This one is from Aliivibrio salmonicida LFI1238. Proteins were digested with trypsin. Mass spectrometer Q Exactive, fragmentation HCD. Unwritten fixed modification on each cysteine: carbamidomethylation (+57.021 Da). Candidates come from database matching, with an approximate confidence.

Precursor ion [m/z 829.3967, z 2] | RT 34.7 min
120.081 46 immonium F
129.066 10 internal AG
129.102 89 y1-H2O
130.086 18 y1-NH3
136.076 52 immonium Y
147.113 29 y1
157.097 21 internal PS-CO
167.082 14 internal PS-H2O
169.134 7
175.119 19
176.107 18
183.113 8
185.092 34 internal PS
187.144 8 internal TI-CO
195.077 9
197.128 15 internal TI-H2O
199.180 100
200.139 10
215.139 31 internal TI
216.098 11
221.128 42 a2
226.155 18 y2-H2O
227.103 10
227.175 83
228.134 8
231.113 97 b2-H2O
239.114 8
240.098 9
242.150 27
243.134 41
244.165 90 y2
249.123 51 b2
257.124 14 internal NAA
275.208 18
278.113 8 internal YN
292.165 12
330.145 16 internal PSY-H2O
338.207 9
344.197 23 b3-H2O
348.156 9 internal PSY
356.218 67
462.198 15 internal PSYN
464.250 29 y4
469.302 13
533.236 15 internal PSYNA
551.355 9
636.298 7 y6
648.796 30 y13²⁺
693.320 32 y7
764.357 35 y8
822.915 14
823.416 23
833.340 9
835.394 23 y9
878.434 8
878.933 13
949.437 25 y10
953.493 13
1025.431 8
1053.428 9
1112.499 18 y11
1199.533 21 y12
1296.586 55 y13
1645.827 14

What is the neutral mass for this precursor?
By the relation M = (m/z − 1.00728) × 2, M is 1656.779 Da.

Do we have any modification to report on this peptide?
No, none.

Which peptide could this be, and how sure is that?
FTIPSYNAAGGDGYPK (confident, 99%)

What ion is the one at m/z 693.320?
m/z 693.320 is assigned as y7, that is, the last 7 residues (GGDGYPK), charge 1+.